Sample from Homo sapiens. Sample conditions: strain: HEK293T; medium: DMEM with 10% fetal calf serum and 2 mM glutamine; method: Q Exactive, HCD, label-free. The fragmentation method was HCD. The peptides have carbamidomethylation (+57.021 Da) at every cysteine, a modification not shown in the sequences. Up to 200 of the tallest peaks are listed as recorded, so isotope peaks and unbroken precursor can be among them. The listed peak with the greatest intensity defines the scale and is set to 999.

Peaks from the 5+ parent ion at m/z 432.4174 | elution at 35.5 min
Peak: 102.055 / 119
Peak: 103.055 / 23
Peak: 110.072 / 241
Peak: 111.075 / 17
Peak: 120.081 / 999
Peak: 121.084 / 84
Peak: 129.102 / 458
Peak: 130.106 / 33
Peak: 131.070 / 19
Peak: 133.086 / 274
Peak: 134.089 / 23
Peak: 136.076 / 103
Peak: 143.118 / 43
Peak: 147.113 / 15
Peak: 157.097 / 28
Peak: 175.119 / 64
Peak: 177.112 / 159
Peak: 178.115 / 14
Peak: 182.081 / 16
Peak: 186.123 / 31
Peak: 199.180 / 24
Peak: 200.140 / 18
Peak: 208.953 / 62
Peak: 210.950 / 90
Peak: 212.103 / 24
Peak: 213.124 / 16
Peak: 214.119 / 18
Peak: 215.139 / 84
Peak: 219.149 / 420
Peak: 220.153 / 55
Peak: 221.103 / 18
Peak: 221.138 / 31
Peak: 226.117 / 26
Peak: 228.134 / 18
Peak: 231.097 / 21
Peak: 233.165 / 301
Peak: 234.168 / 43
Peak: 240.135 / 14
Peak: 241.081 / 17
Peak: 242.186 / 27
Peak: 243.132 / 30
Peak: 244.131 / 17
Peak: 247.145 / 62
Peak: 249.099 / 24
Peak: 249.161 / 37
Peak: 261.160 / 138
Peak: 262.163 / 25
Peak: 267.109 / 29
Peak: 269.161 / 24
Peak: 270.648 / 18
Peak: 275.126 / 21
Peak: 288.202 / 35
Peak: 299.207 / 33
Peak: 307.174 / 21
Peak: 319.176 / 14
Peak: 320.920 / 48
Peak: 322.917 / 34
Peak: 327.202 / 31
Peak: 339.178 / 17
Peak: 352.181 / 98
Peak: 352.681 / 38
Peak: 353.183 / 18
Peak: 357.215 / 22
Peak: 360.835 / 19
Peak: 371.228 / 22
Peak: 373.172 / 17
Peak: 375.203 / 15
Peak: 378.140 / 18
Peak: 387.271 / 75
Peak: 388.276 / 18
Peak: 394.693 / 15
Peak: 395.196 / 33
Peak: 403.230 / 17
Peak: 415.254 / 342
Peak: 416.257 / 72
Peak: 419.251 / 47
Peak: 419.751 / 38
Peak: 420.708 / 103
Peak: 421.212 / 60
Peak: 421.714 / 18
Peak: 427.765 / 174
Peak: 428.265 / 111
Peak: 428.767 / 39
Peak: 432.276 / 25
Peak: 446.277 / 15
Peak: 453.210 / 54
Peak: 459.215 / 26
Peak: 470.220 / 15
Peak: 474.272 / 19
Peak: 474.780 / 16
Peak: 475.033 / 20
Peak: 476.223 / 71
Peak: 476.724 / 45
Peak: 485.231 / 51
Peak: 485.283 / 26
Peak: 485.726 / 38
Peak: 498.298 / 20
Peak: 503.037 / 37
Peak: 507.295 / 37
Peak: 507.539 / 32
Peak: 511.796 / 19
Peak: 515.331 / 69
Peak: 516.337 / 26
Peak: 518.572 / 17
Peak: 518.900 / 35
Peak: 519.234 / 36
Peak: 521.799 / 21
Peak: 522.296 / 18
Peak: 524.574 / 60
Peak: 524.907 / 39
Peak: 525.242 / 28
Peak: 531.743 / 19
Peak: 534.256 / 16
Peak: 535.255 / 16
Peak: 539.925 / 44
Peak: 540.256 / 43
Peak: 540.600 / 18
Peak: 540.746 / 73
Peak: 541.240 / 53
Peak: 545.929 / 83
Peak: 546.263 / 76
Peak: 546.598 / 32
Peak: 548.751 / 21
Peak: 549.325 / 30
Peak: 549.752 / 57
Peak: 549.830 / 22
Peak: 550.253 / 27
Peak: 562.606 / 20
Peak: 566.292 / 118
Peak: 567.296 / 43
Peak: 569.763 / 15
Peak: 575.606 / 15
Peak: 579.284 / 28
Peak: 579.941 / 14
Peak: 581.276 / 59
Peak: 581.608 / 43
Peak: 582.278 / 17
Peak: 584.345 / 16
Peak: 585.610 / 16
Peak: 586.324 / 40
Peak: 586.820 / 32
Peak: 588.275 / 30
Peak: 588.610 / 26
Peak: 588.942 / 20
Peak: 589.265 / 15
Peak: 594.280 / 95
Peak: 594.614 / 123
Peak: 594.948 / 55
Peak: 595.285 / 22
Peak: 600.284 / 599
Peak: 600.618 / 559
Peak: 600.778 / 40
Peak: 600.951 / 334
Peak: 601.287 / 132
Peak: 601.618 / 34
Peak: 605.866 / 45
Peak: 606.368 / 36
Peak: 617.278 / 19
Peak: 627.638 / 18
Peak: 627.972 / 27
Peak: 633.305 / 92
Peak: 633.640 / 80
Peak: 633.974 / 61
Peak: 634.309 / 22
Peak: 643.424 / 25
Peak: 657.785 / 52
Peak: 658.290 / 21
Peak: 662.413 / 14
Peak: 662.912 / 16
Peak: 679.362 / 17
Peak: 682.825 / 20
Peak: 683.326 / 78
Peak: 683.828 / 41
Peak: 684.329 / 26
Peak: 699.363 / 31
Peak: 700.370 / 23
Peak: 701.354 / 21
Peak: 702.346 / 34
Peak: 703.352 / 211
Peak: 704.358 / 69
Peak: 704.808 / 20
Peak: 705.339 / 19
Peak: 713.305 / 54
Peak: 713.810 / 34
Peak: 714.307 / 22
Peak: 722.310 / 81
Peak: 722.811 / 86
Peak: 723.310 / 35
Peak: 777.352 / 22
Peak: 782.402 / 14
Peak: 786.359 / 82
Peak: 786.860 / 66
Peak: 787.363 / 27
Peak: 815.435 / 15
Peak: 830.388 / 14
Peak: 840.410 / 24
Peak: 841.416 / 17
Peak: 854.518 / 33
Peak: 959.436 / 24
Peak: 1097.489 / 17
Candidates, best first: {"IFVGGIKEDTEEHHLRDY": 0.50, "LFVGGIKEDTEEHHLRDY": 0.50}
The sequence fits with Ile and with Leu.
Neutral mass: 2157.051 Da
Assigned peaks (top candidate): imm. E 102.055 | imm. H 110.072 | imm. H isotope 111.075 | imm. F 120.081 | imm. F isotope 121.084 | int VG-CO 129.102 | int VG-CO isotope 130.106 | imm. Y 136.076 | int VG 157.097 | y1 182.081 | int VGG 214.119 | int FV-CO 219.149 | int FV-CO isotope 220.153 | int GGI 228.134 | int TE 231.097 | a2 233.165 | a2 isotope 234.168 | int IK 242.186 | int FV 247.145 | int EH-H2O 249.099 | b2 261.160 | b2 isotope 262.163 | int EH 267.109 | int HH 275.126 | int GIK 299.207 | int VGGI 327.202 | y5^2 352.181 | y5^2 isotope 352.681 | y5^2 2nd isotope 353.183 | int IKE 371.228 | int KED 373.172 | y6^2 420.708 | y6^2 isotope 421.212 | y6^2 2nd isotope 421.714 | a5 446.277 | y3 453.210 | b5 474.272 | y7-H2O^2 476.223 | y7-H2O^2 isotope 476.724 | y7^2 485.231 | y12^3 524.574 | y12^3 isotope 524.907 | y12^3 2nd isotope 525.242 | y8-H2O^2 540.746 | y8-NH3^2 541.240 | y8^2 549.752 | y8^2 isotope 550.253 | y4 566.292 | y4 isotope 567.296 | y14^3 581.276 | y14^3 isotope 581.608 | y16^3 633.305 | y16^3 isotope 633.640 | y16^3 2nd isotope 633.974 | y16^3 3rd isotope 634.309 | y10^2 657.785 | y10^2 isotope 658.290 | y5 703.352 | y5 isotope 704.358 | y11-H2O^2 713.305 | y11-H2O^2 isotope 713.810 | y11-H2O^2 2nd isotope 714.307 | y11^2 722.310 | y11^2 isotope 722.811 | y11^2 2nd isotope 723.310 | y12-H2O^2 777.352 | y12^2 786.359 | y12^2 isotope 786.860 | y12^2 2nd isotope 787.363 | y6 840.410 | y6 isotope 841.416